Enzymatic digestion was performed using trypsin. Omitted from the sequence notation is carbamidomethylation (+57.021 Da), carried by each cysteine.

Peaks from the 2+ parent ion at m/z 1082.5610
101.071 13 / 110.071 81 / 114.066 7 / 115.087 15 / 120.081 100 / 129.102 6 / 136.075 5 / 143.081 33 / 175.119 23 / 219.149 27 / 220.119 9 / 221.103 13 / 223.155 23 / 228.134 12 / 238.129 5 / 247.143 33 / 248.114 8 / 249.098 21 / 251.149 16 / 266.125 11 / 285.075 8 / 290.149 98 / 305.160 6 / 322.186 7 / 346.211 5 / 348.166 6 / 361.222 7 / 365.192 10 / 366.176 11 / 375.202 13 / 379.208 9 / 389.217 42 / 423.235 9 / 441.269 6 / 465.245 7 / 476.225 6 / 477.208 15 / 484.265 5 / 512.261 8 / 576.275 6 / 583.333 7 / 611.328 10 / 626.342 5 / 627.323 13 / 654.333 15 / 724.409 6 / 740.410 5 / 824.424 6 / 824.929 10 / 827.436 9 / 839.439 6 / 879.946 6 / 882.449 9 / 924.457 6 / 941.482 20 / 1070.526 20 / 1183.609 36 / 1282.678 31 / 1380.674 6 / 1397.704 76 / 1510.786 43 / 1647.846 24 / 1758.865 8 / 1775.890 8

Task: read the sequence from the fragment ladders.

A precursor at m/z 1082.5610 with charge 2+ means a neutral mass of 2163.107 Da.

y ions: C-terminus first, starting mass water plus a proton (19.018):
y1 175.119: +156.101 = R
y2 322.186: +147.067 = F
y3 423.235: +101.049 = T
y5 627.323: +204.088 = a gap that may be F + G (this step gives no order)
y6 740.410: +113.087 = L/I
y7 827.436: +87.026 = S
y8 941.482: +114.046 = N
y9 1070.526: +129.044 = E
y10 1183.609: +113.083 = L/I
y11 1282.678: +99.069 = V
y12 1397.704: +115.026 = D
y13 1510.786: +113.082 = L/I
y14 1647.846: +137.060 = H
y15 1775.890: +128.044 = Q
Final y -> MH+: 388.22 = a gap, left open

b ions in order from the N-terminus, measured from a proton (1.007):
b 143.081: +142.074 = a mass that would fit A + A
b 290.149: +147.068 = F
b 389.217: +99.068 = V
b 654.333: +265.116 = a gap that may be H + Q (this step gives no order)
b 882.449: +228.116 = a gap that may be D + L/I, or E + V (this step gives no order)

What the steps support is [142.074 Da]FVQHLDVLENSL[204.088 Da]TFR; they leave the rest open. Each L may be isoleucine.

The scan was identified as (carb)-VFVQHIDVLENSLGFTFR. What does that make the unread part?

The gap of 142.074 is (carb)-V, calculated 142.074.
The gap of 204.088 is GF, calculated 204.090.
Peptide mass: 2163.111 Da (calculated).

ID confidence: 90%
Ions assigned: 101.071: immonium Q | 110.071: immonium H | 115.087: a1 | 120.081: immonium F | 143.081: b1 | 175.119: y1 | 219.149: internal FV-CO | 223.155: internal HI-CO | 228.134: internal VQ | 238.129: internal QH-CO | 247.143: internal FV | 251.149: internal HI | 266.125: internal QH | 290.149: b2 | 305.160: y2-NH3 | 322.186: y2 | 361.222: a3 | 365.192: internal VQH | 366.176: internal HID | 375.202: internal FVQ | 379.208: internal QHI | 389.217: b3 | 423.235: y3 | 441.269: internal IDVL | 465.245: internal HIDV | 512.261: internal FVQH | 626.342: a5 | 627.323: y5 | 654.333: b5 | 740.410: y6 | 824.424: y14^2+ | 824.929: y14^2+ iso1 | 827.436: y7 | 879.946: y15-NH3^2+ | 882.449: b7 | 924.457: y8-NH3 | 941.482: y8 | 1070.526: y9 | 1183.609: y10 | 1282.678: y11 | 1380.674: y12-NH3 | 1397.704: y12 | 1510.786: y13 | 1647.846: y14 | 1758.865: y15-NH3 | 1775.890: y15